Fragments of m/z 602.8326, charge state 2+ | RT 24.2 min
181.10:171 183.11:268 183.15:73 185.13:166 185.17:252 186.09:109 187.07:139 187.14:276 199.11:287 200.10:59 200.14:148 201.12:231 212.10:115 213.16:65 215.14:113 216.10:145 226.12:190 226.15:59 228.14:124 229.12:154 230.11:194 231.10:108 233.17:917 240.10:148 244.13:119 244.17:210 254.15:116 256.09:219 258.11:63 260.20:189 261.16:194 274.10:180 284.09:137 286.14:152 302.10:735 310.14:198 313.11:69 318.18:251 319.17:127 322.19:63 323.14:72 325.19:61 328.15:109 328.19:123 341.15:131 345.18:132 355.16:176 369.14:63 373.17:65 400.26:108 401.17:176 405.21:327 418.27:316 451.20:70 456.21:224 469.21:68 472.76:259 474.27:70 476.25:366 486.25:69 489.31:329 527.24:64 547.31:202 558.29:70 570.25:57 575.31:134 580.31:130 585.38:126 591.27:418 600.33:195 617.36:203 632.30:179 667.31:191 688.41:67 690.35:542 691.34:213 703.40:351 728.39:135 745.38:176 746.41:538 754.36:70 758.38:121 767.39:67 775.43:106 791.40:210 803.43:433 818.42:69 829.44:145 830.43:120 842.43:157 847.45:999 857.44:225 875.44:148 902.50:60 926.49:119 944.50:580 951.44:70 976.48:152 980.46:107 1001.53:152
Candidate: FLPTEQAGTLK
Est. probability: 99%
Other possibilities: n/a
Precursor mass error: +0.6 ppm; Backbone bonds with an ion: 7 of 10; Neutral mass: 1203.651 Da; Specificity: one end was not made by the enzyme; Order not fixed by the main ion series: F1-L2, G8-T9, L10-K11
Assigned peaks: y2 = 260.20 | y4 = 418.27 | y5 = 489.31 | y6 = 617.36 | y7 = 746.41 | y8 = 847.45 | y9 = 944.50 | y9^2 = 472.76 | b2 = 261.16 | y4-H2O = 400.26 | y6-NH3 = 600.33 | y7-H2O = 728.39 | y8-H2O = 829.44 | y8-NH3 = 830.43 | y9-H2O = 926.49 | a2 = 233.17 | int AGT-H2O = 212.10 | int AGT = 230.11 | int PTE-H2O = 310.14 | int PTE = 328.15 | int PTEQ = 456.21 | int PTEQA = 527.24

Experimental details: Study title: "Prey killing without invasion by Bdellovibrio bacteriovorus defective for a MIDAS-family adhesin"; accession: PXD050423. Proteomics of empty E. coli prey bdelloplasts left after predation by a Bdellovibrio bacteriovorus mutant lacking the MIDAS adhesin gene bd0875. The aim was to show that predator proteins secreted during failed invasion remain in the dead prey. A single enriched sample was analysed. Sample details: organism: Escherichia coli prey with Bdellovibrio bacteriovorus predator; strain: B. bacteriovorus HD100 Δbd0875 on E. coli S17-1; material: empty bdelloplasts enriched by Percoll gradient; genotype: predator deletion of bd0875 (MIDAS adhesin). Peptides were generated by digestion with trypsin. The mass spectrometer used was Q Exactive, with HCD as the fragmentation method.